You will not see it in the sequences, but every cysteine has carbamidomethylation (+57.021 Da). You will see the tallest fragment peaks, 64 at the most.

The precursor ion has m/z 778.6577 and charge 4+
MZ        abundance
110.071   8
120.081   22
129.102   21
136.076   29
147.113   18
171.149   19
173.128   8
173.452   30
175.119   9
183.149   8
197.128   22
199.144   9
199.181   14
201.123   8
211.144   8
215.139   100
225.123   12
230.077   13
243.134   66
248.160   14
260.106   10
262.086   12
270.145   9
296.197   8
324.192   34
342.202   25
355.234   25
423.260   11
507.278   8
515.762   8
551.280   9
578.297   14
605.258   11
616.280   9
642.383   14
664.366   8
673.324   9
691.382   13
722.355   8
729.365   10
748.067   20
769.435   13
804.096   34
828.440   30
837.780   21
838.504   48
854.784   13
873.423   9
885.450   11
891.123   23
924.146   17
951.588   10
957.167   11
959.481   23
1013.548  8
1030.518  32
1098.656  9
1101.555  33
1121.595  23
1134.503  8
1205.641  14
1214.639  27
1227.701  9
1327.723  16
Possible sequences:
  EIVVCTPAPHNELNPLLLAAMHLCGITK 0.99
Calculated mass: 3110.6079 Da | Explained intensity: 68% | Cleavages seen: 17 of 27 | From protein: Histidinol dehydrogenase (hisD, A0AA86DYF8) | Position in protein: 156-183 | Taxon: Sulfurospirillum multivorans | Observed mass: 3110.602 Da | Order not fixed by the main ion series: E1-I2, P7-A8, P9-N14, P15-L16, C24-I26
Peak annotations:
147.113	y1 +K
248.160	y2 +T
578.297	y5 +CGI
691.382	y6 +L
828.440	y7 +H
959.481	y8 +M
1030.518	y9 +A
515.762	y9++
1101.555	y10 +A
551.280	y10++
1214.639	y11 +L
1327.723	y12 +L
664.366	y12++
769.435	y14++ +PL
1121.595	y20++
748.067	y20+++
1205.641	y22++ +PA
804.096	y22+++
837.780	y23+++ +T
891.123	y24+++ +C
924.146	y25+++ +V
957.167	y26+++ +V
243.134	b2 +EI
342.202	b3 +V
129.102	y1-H2O
201.123	y4-NH3++
225.123	b2-H2O
324.192	b3-H2O
423.260	b4-H2O
722.355	b13-NH3++
215.139	a2
171.149	internal VV-CO
183.149	internal PL-CO
199.144	internal VV
211.144	internal PL
260.106	internal VC
262.086	internal CT
270.145	internal TPA
110.071	Imm-H

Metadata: The study covers Sulfurospirillum multivorans and Sulfurospirillum cavolei NBRC 109482. Proteolysis was carried out with trypsin. Spectra were recorded on Orbitrap Fusion using HCD fragmentation.